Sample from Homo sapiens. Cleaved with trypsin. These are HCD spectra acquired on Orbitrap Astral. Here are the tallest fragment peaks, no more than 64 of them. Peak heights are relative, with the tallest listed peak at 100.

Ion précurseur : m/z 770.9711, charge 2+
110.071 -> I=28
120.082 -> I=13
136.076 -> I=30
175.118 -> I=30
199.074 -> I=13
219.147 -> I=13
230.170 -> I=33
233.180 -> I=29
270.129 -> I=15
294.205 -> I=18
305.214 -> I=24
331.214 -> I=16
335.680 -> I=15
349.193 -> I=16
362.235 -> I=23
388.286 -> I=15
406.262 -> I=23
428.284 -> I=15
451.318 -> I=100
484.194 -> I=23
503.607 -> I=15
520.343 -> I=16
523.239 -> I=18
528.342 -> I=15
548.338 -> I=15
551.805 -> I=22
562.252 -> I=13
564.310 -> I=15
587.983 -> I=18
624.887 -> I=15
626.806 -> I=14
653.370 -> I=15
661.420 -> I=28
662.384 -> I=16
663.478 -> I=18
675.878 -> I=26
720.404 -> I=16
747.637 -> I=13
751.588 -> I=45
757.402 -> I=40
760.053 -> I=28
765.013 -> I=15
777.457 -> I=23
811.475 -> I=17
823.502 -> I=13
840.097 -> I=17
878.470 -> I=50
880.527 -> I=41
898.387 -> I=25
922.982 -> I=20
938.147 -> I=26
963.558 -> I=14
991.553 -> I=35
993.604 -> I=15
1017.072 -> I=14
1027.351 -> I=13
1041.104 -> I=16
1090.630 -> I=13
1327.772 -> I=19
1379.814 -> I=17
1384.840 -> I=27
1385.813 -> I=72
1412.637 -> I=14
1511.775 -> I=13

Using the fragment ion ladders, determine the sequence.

With m/z 770.9711 and charge 2+, the precursor has a neutral mass of 1539.928 Da.

Start at 19.018 (water plus a proton) and follow the y series from the C-terminus:
y1 451.318: +432.300 = K(+304.21)
y3 663.478: +212.160 = possibly L/I + V (order not shown)
y4 823.502: +160.024 = C(+57.02)
y5 880.527: +57.025 = G
y6 993.604: +113.077 = L/I
Intact peptide (MH+) less the final y ion: 547.33 = possibly R + S, after taking off the terminal +304.21 (order not shown)

Reading the b ions from the N-terminus, with a proton (1.007) as the start:
b1 406.262: +405.255 = T with the terminal +304.21
b3 548.338: +142.076 = tentatively A + A
b4 661.420: +113.082 = L/I
b6 878.470: +217.050 = possibly C(+57.02) + G (order not shown)
b7 991.553: +113.083 = L/I
b8 1090.630: +99.077 = V
Interval from the last b ion to the full peptide (MH+ less H2O): 432.29 = K(+304.21)

Putting the steps together: [+304.2071]-T{142.076}LGC[+57.0215]LVK[+304.2071]. This is not a full sequence. Leu and Ile weigh the same, so both are written L.

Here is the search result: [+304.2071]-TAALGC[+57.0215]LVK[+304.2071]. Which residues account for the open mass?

142.076 = AA (calculated 142.074)
Total: 1539.930 Da calculated, 1539.928 Da from the precursor.

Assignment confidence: 99%
Peak identities: [(305.21, "whole tag"), (406.26, "b(1)"), (451.32, "y(1)"), (520.34, "a(3)"), (548.34, "b(3)"), (661.42, "b(4)"), (663.48, "y(3)"), (823.50, "y(4)"), (878.47, "b(6)"), (880.53, "y(5)"), (963.56, "a(7)"), (991.55, "b(7)"), (993.60, "y(6)"), (1090.63, "b(8)")]